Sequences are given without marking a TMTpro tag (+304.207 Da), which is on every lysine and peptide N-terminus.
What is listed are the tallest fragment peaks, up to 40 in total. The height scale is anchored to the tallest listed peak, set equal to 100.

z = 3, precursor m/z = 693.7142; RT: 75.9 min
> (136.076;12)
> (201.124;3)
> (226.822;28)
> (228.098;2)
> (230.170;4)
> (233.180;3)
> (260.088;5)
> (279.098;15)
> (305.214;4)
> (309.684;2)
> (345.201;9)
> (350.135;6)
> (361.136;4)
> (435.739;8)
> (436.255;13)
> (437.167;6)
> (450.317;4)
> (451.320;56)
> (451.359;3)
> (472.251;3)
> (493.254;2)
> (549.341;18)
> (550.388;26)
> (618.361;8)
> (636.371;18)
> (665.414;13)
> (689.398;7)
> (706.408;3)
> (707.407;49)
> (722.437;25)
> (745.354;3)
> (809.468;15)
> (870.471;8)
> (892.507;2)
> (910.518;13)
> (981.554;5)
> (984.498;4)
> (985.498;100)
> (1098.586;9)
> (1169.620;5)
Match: MISAYDIATSGDVK
Confidence: firm, 99%
Modified residues: only the fixed ones
Chemical formula: C79[13C]14H153N17[15N]4O29S
Calculated monoisotopic mass: 2078.1215 Da
Mass error: -0.3 ppm
Matched intensity: 85%
Backbone bonds with an ion: 13 of 13
Protein: Cell division ATP-binding protein FtsE (ftsE, Q6MRC3)
Organism: Bdellovibrio bacteriovorus
Neutral mass: 2078.121 Da
What each peak is:
mz,ion
136.076,imm(Y)
201.124,int. IS
260.088,int. SGD
279.098,int. YD
305.214,tag ion
350.135,int. AYD
361.136,int. TSGD
436.255,b1
437.167,int. SAYD
451.320,y1
549.341,b2
550.388,y2
618.361,b3-H2O
636.371,b3
665.414,y3
689.398,b4-H2O
707.407,b4
722.437,y4
809.468,y5
870.471,b5
892.507,y6-H2O
910.518,y6
981.554,y7
985.498,b6
1098.586,b7
1169.620,b8

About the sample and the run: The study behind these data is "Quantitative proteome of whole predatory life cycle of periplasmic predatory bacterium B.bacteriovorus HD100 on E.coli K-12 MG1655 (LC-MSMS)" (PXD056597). Sample source (organism): Bdellovibrio bacteriovorus HD100. Conditions of this sample: strain: HD100 and K-12 MG1655; material: cell pellet; genotype: wild type; medium: Ca/HEPES buffer. Protease for the digest: trypsin. The mass spectrometer was Orbitrap Fusion Lumos.